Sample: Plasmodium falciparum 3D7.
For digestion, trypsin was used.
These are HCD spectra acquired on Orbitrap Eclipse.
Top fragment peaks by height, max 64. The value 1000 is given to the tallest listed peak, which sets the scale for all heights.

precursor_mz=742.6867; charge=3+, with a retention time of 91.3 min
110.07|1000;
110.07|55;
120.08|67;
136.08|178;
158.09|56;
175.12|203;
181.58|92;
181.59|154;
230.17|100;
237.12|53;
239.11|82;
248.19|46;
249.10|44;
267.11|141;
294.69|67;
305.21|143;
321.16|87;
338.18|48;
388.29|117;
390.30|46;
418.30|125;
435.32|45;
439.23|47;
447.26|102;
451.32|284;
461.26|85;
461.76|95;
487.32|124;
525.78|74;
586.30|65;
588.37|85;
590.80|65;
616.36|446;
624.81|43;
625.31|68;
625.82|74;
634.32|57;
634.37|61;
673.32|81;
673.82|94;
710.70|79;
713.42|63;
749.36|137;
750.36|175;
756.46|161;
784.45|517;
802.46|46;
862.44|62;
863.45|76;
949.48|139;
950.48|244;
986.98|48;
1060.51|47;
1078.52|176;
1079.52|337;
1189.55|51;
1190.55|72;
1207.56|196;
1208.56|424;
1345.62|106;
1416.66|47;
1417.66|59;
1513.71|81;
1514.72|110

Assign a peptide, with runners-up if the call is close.
(+304.21)-LS(+79.97)EPAHEESIYFTYR (99%)

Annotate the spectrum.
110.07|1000 Imm-H;
110.07|55 ?;
120.08|67 Imm-F;
136.08|178 Imm-Y;
158.09|56 y1-NH3;
175.12|203 y1;
181.58|92 ?;
181.59|154 ?;
230.17|100 ?;
237.12|53 ?;
239.11|82 int(HE-CO);
248.19|46 ?;
249.10|44 int(HE-H2O);
267.11|141 int(HE);
294.69|67 ?;
305.21|143 intact tag;
321.16|87 y2-NH3;
338.18|48 y2;
388.29|117 ?;
390.30|46 a1;
418.30|125 b1;
435.32|45 ?;
439.23|47 y3;
447.26|102 ?;
451.32|284 ?;
461.26|85 b6-H3PO4 2+;
461.76|95 b6-H3PO4 2+ isotope;
487.32|124 b2-H3PO4;
525.78|74 b7-H3PO4 2+;
586.30|65 y4;
588.37|85 ?;
590.80|65 ?;
616.36|446 b3-H3PO4;
624.81|43 ?;
625.31|68 ?;
625.82|74 ?;
634.32|57 ?;
634.37|61 ?;
673.32|81 ?;
673.82|94 ?;
710.70|79 ?;
713.42|63 b4-H3PO4;
749.36|137 y5;
750.36|175 ?;
756.46|161 ?;
784.45|517 b5-H3PO4;
802.46|46 ?;
862.44|62 y6;
863.45|76 ?;
949.48|139 y7;
950.48|244 ?;
986.98|48 ?;
1060.51|47 y8-H2O;
1078.52|176 y8;
1079.52|337 ?;
1189.55|51 y9-H2O;
1190.55|72 y9-H2O isotope;
1207.56|196 y9;
1208.56|424 ?;
1345.62|106 ?;
1416.66|47 ?;
1417.66|59 ?;
1513.71|81 ?;
1514.72|110 ?

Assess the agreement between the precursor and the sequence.
Since the calculated m/z is 742.6862, the error works out to +0.7 ppm.